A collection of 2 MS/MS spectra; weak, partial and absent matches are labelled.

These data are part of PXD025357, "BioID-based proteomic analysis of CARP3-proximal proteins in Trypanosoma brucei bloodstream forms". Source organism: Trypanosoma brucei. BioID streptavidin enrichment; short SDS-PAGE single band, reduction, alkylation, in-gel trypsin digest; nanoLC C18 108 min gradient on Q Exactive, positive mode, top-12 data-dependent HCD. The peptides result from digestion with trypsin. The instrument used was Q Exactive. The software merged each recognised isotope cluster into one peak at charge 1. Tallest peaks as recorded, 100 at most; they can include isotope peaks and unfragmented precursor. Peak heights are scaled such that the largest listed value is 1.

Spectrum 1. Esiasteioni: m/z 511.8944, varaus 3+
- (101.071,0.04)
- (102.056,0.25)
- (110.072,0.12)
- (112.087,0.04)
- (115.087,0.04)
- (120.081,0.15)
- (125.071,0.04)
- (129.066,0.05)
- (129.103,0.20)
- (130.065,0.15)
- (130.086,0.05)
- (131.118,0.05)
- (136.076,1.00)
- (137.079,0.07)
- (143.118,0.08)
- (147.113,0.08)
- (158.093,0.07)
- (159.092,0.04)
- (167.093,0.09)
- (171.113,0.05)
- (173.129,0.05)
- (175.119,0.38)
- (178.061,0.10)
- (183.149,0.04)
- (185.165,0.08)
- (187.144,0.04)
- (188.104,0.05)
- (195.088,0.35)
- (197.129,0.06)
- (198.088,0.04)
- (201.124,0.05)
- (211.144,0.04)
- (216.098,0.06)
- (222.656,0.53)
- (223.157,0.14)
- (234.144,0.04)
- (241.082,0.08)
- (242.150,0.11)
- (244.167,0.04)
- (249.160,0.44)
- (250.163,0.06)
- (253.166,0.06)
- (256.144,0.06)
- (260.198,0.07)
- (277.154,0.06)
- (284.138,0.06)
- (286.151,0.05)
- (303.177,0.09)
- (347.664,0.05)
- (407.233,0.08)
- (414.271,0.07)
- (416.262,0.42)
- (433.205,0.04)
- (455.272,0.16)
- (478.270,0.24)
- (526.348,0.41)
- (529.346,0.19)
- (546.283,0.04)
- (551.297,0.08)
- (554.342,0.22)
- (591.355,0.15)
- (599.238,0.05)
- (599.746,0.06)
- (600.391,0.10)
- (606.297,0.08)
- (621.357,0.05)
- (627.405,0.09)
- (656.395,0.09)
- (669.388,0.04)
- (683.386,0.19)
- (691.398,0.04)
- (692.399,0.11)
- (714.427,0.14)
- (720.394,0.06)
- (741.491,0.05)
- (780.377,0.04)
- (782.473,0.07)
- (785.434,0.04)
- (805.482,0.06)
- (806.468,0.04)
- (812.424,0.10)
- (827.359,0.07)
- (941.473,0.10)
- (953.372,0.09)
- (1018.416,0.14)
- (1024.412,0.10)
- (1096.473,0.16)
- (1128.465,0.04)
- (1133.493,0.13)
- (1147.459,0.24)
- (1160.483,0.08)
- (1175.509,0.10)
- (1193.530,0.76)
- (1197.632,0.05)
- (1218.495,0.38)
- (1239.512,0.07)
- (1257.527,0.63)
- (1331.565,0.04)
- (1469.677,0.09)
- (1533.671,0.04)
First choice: YLPWM(+15.99)DEDIRR plus an aluminium ion in place of three protons (+23.958 Da), site not determined
Match confidence: more likely than not, 75%
Alternatives: YLPW(+15.99)MDEDIRR with an aluminium ion in place of three protons (+23.958 Da) (unlocalised) (less likely, 10%)
Localization is not certain.
From protein: Sodium stibogluconate resistance protein (Tb07.27E10.660, Q57ZF5)
Peak assignments for the leading candidate: y1 175.119, y3^2 222.656, y6 827.359, y8 1160.483, y9 1257.527, b2 277.154, y1-17 158.093, y5-18^2 347.664, y8-64 1096.473, y9-64 1193.530, y9-18 1239.512, a2 249.160, precursor 1533.671, immonium R-17 112.087, immonium Y 136.076, immonium W 159.092, immonium Y M+1 137.079, y3^2 M+1 223.157, a2 M+1 250.163

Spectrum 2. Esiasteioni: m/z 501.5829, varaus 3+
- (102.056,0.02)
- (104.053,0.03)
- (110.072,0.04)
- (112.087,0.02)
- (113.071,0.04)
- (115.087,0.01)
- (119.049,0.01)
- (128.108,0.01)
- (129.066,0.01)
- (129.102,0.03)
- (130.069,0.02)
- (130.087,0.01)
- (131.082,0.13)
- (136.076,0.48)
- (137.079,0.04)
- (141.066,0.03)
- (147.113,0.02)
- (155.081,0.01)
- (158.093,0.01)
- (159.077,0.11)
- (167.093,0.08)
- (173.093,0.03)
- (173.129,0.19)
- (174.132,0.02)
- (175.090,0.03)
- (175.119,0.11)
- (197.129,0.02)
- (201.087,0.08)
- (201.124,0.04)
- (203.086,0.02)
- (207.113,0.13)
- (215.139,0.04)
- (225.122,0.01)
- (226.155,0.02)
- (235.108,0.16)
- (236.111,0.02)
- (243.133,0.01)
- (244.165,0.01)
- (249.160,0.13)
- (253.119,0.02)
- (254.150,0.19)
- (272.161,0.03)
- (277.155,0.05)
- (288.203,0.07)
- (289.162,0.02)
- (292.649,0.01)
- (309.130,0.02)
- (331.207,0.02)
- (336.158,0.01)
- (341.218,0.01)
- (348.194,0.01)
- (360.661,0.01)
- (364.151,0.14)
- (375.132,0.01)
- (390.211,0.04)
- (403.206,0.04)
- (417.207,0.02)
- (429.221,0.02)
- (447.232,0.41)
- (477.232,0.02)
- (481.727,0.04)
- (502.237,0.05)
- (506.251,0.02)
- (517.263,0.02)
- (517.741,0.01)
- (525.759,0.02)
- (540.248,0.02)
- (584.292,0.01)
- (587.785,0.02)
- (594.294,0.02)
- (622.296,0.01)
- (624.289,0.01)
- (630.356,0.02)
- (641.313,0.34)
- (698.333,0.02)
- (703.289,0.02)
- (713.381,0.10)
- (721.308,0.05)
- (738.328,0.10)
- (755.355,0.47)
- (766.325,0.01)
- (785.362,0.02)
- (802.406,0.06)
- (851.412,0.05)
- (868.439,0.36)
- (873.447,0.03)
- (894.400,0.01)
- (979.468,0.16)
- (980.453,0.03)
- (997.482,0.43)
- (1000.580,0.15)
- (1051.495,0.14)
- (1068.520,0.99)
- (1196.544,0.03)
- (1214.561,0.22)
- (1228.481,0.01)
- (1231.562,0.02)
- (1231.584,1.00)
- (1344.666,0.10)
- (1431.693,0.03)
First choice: ASIYAEINH(+57.02)GTNR
Match confidence: more likely than not, 75%
Peak assignments: y1 175.119, y2 289.162, y3 390.211, y4 447.232, y5 641.313, y6 755.355, y7 868.439, y8 997.482, y9 1068.520, y10 1231.584, y11 1344.666, y12 1431.693, b2 159.077, b3 272.161, y1-17 158.093, y4-18 429.221, y5-17 624.289, y6-17 738.328, y7-17 851.412, y8-18 979.468, y8-17 980.453, y9-17 1051.495, y9-18^2 525.759, b2-18 141.066, b3-18 254.150, a2 131.082, a3 244.165, AE-28 internal 173.093, SI-28 internal 173.129, AE internal 201.087, SI internal 201.124, YA-28 internal 207.113, EI-28 internal 215.139, EI-18 internal 225.122, YA internal 235.108, EI internal 243.133, IY-28 internal 249.160, IY internal 277.155, NH(+57.02) internal 309.130, IYA internal 348.194, YAE internal 364.151, IYAE internal 477.232, immonium E 102.056, immonium H 110.072, immonium R-17 112.087, immonium Y 136.076, immonium Y M+1 137.079, SI-28 internal M+1 174.132, YA internal M+1 236.111